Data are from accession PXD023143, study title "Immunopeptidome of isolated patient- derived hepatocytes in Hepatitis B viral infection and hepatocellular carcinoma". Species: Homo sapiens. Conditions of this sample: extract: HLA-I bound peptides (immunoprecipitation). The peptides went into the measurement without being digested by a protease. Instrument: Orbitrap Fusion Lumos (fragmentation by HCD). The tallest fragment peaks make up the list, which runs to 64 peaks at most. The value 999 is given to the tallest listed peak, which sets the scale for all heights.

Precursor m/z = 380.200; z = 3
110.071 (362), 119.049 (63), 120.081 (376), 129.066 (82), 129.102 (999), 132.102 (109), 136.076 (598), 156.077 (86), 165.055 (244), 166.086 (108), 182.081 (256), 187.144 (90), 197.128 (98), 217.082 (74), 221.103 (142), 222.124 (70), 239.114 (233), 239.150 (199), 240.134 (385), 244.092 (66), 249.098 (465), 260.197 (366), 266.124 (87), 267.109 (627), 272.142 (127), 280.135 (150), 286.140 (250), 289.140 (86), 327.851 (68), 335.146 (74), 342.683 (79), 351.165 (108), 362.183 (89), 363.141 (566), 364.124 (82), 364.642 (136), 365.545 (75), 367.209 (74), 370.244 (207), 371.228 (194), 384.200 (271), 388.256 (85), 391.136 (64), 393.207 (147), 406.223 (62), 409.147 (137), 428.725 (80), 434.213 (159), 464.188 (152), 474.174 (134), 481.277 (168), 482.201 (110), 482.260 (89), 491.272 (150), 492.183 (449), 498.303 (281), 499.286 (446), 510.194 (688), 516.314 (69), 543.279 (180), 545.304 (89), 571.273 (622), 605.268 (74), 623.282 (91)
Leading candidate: EHNELQQKL (confidence 0.99)
Modifications: none; Chemical formula: C48H79N15O17; Theoretical neutral mass: 1137.5778 Da; Measured neutral mass: 1137.578 Da
Peak annotations:
* 510.194 = b4
* 267.109 = b2
* 363.141 = b3-H2O
* 249.098 = b2-H2O
* 492.183 = b4-H2O
* 499.286 = y4-NH3
* 260.197 = y2
* 110.071 = imm H
* 498.303 = y4-H2O
* 239.114 = a2
* 370.244 = y3-H2O
* 371.228 = y3-NH3
* 482.201 = a4
* 132.102 = y1
* 623.282 = b5
* 388.256 = y3
* 364.124 = b3-NH3
* 605.268 = b5-H2O
* 516.314 = y4